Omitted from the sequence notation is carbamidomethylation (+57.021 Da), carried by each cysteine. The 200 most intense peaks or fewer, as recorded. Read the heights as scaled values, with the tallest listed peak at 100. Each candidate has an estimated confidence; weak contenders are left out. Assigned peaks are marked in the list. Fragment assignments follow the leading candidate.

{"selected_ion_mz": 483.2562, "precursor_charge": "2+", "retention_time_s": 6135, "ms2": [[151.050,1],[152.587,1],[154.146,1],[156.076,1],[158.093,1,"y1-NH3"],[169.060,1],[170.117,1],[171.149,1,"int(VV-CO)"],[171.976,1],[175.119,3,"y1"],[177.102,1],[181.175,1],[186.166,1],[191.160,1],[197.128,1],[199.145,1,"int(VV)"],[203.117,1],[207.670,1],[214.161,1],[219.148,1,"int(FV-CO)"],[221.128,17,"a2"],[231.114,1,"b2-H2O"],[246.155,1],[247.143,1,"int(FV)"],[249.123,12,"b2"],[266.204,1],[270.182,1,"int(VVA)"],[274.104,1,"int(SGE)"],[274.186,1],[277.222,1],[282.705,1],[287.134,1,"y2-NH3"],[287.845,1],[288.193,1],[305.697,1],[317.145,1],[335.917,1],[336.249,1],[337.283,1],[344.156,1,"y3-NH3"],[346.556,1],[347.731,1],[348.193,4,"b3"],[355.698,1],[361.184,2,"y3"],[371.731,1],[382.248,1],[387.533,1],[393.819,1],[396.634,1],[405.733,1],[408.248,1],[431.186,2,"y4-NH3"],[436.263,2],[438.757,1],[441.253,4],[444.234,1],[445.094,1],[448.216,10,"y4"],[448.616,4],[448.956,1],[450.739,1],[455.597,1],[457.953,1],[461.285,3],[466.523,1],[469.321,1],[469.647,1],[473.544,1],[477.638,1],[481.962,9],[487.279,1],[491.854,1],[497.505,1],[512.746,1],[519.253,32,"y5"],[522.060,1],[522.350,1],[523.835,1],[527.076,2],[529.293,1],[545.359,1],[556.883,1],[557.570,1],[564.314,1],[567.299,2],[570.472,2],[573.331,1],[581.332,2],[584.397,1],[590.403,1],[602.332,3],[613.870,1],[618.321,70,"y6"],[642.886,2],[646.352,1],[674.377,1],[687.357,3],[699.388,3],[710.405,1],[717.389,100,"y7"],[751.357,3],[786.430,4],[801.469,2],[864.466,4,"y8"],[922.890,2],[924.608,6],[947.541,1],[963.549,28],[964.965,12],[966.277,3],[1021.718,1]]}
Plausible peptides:
1) TFVVASGER: 0.99
Calculated monoisotopic mass: 964.4978 Da
Precursor error: +0.1 ppm
Explained intensity: 65%
Backbone bonds with an ion: 7 of 8
Source protein: Uncharacterized protein (PHYPA_030647, A0A2K1ID25)
Residues: 81-89
Organism: Physcomitrium patens
Precursor neutral mass: 964.498 Da
Residues the ladder does not order: G7-E8

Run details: The biological material was derived from Physcomitrium patens. The enzyme used for digestion was trypsin. Recorded on LTQ Orbitrap Velos.